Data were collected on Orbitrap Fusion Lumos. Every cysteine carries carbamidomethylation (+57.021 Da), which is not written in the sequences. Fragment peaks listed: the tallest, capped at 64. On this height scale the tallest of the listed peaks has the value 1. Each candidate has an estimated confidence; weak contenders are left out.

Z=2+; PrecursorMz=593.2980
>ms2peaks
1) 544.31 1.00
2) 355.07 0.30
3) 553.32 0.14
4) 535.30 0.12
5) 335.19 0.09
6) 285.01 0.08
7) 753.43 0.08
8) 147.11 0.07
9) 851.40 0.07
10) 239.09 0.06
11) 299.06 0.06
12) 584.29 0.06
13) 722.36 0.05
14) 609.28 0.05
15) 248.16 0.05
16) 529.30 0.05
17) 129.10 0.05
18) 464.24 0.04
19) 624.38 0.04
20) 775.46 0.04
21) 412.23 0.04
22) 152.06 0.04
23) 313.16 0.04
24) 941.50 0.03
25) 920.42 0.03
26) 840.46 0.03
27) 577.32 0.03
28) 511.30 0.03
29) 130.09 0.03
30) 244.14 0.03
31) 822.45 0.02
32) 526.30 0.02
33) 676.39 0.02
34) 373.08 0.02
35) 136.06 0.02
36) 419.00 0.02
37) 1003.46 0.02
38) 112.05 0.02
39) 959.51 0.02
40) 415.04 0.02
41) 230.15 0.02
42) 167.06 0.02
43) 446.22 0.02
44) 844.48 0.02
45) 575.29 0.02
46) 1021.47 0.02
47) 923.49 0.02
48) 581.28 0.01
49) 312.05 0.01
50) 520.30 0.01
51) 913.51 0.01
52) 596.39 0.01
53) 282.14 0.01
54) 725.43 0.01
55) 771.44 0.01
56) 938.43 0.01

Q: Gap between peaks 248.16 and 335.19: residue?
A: Gap 87.03: serine (S), residue mass 87.03.

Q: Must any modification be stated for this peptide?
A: Yes: phosphorylation on S3.

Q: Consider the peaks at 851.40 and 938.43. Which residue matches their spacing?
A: The distance between the peaks is 87.03, which fits the residue mass of serine (S), 87.03.

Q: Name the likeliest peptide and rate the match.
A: RSS[Phospho]VVIESTK
ID confidence: highly likely
Other candidates: RS[Phospho]SVVIESTK - less likely
The peaks do not settle the modification site.

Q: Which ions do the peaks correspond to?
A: prec-H3PO4^2+ 544.31 | y3 335.19 | b7-H3PO4 753.43 | y1 147.11 | b7 851.40 | prec-H2O^2+ 584.29 | b6 722.36 | b5 609.28 | y2 248.16 | y1-H2O 129.10 | y4 464.24 | b6-H3PO4 624.38 | y7 775.46 | b4-H3PO4 412.23 | b3-H3PO4 313.16 | b9-H3PO4 941.50 | b8-H2O 920.42 | b8-H3PO4 840.46 | y5 577.32 | b5-H3PO4 511.30 | y1-NH3 130.09 | b2 244.14 | y6 676.39 | y2-H2O 230.15 | y4-H2O 446.22 | y8-H3PO4 844.48 | b9-H2O 1021.47 | a5 581.28 | b8 938.43

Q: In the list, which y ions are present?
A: y1, y2, y3, y4, y5, y6 and y7.

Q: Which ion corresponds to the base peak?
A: The peak at m/z 544.31 comes from prec-H3PO4^2+, that is, the whole peptide after loss of phosphoric acid.

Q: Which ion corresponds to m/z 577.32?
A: The ion observed at m/z 577.32 is y5. It represents the last 5 residues (IESTK), charge 1+.

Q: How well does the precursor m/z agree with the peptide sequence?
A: The expected m/z is 593.2974, making the error +1.0 ppm.